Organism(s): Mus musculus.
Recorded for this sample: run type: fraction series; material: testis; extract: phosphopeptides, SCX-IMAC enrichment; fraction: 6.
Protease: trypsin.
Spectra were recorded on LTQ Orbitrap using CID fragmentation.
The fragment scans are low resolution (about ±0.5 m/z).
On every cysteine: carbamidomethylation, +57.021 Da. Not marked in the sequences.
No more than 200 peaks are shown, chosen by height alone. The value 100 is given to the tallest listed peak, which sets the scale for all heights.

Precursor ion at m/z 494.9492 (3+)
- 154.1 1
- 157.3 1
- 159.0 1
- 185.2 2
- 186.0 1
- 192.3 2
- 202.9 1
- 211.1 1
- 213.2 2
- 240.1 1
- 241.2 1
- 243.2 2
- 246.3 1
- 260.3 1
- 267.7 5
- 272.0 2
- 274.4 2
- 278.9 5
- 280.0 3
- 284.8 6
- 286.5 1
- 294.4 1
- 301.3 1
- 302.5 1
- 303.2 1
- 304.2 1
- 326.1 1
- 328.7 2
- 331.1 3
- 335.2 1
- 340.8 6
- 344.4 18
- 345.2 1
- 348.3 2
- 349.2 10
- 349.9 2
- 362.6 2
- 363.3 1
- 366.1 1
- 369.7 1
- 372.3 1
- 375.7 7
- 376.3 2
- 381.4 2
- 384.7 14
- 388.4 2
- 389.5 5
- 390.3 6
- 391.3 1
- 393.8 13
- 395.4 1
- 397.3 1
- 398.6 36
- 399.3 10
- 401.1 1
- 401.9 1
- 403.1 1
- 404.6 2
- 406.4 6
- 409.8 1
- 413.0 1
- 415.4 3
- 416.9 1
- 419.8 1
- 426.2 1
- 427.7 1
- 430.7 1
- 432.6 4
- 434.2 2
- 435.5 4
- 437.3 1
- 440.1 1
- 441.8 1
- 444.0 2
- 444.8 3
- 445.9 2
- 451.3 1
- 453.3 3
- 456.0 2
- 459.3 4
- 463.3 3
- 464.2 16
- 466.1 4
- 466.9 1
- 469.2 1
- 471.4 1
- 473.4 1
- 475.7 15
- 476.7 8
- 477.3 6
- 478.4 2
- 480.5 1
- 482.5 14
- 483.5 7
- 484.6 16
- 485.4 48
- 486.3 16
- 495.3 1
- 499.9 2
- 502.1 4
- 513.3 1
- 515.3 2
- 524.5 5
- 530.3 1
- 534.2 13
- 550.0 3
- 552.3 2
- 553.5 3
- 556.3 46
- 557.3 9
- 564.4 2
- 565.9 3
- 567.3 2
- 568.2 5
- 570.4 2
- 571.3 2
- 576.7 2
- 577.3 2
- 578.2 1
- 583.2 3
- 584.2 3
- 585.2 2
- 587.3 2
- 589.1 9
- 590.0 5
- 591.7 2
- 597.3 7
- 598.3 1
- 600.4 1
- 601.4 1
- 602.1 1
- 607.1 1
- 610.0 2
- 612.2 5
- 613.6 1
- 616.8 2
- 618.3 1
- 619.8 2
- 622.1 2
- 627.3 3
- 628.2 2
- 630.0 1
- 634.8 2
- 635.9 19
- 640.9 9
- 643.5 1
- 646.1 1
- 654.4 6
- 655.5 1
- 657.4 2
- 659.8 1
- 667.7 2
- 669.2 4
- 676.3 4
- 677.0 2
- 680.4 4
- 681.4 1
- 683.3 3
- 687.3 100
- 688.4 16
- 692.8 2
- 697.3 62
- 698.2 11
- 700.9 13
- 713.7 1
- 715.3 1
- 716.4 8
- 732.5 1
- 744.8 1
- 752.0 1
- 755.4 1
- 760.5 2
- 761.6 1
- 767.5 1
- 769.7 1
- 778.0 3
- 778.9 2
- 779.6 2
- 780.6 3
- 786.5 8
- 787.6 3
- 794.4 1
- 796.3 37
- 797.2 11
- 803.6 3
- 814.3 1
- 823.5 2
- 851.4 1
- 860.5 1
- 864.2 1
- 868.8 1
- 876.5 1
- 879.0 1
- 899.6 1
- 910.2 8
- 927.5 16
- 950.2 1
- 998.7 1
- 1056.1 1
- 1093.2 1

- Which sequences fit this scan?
  IVLNQEVMAPGAIK
ID confidence: very high, 99%
Could also be: nothing close

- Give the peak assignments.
  687.3  y7
697.3  b6
485.4  y5
556.3  y6
796.3  b7
398.6  b7++
635.9  y12++
344.4  y7++
927.5  b8
486.3  y5 isotope
688.4  y7 isotope
464.2  b8++
393.8  y8++
698.2  b6 isotope
797.2  b7 isotope
349.2  b6++
557.3  y6 isotope
786.5  y8
787.6  y8 isotope
331.1  y3
213.2  b2

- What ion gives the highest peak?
  Peak m/z 687.3 -> y7: the last 7 residues (MAPGAIK), charge 1+.

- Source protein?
  Cholesterol side-chain cleavage enzyme, mitochondrial (Cyp11a1, Q9QZ82), residues 149 to 162.

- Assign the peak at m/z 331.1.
  That peak, m/z 331.1, is y3: the last 3 residues (AIK), charge 1+.

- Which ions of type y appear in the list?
  y3, y5, y6, y7, y8 and y12.